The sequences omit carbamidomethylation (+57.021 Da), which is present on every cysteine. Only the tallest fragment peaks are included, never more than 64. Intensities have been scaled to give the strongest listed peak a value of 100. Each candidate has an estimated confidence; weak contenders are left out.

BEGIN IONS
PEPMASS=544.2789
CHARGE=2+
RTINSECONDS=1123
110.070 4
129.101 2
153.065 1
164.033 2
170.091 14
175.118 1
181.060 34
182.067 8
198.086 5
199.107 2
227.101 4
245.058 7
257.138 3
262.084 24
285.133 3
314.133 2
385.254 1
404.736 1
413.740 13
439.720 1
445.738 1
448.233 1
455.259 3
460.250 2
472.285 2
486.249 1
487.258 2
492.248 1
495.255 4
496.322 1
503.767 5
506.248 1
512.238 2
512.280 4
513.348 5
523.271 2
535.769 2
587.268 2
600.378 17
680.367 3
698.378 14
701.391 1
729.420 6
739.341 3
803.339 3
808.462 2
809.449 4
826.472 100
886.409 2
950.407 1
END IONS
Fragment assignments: 513.348 y_4, 600.378 y_5, 729.420 y_6, 826.472 y_7, 413.740 y_7(2+), 487.258 y_8(2+), 262.084 b_2, 129.101 y_1-18, 496.322 y_4-17, 808.462 y_7-18, 809.449 y_7-17, 404.736 y_7-18(2+), 455.259 y_8-64(2+), 198.086 b_2-64, 245.058 b_2-17, 512.280 precursor-64(2+), 535.769 precursor-17(2+), 199.107 internal PE-28, 227.101 internal PE, 314.133 internal PES, 680.367 internal PESPIR
Best match: NM(+15.99)PESPIRK, 99%
Modified residues: oxidation on M2; Calculated monoisotopic mass: 1086.5492 Da; From protein: Aminotransferase (Fjoh_2271, A5FHM8); Protein positions: 10-18; Taxon: Flavobacterium johnsoniae

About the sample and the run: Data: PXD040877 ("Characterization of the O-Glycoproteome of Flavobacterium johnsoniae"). The sample under study is from Flavobacterium johnsoniae UW101. The sample: strain: UW101; material: soluble fraction; extract: SDS-PAGE gel bands, trypsin digest. Proteins were proteolysed with trypsin. For these measurements the instrument was Orbitrap Fusion Lumos.